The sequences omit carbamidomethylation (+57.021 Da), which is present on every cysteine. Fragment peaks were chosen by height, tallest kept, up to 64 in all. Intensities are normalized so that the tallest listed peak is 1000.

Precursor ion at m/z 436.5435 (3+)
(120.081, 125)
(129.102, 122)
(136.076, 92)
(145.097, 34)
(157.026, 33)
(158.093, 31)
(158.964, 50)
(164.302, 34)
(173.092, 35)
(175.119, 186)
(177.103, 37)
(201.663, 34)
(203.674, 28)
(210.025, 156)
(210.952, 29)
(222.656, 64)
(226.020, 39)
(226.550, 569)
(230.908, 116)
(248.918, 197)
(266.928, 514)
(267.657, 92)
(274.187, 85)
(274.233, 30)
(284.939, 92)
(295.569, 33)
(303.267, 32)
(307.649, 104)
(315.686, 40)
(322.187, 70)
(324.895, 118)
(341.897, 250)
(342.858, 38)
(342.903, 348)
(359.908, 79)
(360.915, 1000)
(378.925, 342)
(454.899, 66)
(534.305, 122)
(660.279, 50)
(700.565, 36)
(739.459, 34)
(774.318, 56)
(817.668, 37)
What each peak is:
  136.076 Y immonium
  158.093 y1-NH3+
  175.119 y1+
  267.657 y4++
  274.187 y2+
  534.305 y4+
  660.279 b5+
  774.318 b6+
Plausible peptides:
1) CLRDDNPYVR, 90%
Mods: only the fixed ones
Molecular formula: C54H86N18O18S
Cleavages seen: 4 of 9
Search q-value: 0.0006
Neutral mass: 1306.609 Da
Stretches of unproven order: C1-D5, P7-Y8

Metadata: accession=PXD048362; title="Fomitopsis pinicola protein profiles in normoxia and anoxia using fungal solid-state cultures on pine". The sample material stems from Fomitopsis pinicola. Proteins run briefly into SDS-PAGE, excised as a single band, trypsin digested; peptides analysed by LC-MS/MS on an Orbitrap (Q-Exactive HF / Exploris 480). Peptides were produced with trypsin as the protease. Note that the instrument was Orbitrap Exploris 480.